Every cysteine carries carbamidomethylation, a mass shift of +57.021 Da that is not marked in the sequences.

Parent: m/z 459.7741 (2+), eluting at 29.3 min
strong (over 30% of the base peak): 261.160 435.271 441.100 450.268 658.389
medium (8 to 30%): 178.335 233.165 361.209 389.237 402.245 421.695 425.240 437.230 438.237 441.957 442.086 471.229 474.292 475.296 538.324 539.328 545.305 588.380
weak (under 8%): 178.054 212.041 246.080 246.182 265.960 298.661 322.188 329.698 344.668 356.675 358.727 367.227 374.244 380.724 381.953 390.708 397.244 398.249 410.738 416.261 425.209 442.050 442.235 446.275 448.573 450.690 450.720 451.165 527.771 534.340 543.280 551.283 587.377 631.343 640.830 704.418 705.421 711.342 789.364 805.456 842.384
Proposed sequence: IFIEQIR
Estimated confidence: high
PTMs: none
Formula: C43H71N11O11
Precursor mass error: +0.2 ppm
Share of listed intensity explained: 30%
Bond coverage: 5 of 6
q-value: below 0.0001
Protein: PTS system glucose-specific EIICBA component (ptsG, Q99X32)
Annotation:
ion	m/z
a2	233.165
b2	261.160
y5++	329.698
b3	374.244
y3-H2O	398.249
y3	416.261
y4	545.305
b5	631.343
y5	658.389
y6	805.456

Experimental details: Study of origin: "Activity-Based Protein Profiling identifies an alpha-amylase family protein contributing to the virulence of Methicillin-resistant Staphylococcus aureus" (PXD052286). The biological material was derived from Staphylococcus aureus. Sample conditions: strain: USA300 JE2; material: cells; medium: tryptic soy agar with 100 mM MgCl2; time: 24 h growth; extract: streptavidin enrichment of probe-labelled proteins. Protein digestion was performed with trypsin. The fragmentation method was CID, and the measurements were made on LTQ Orbitrap.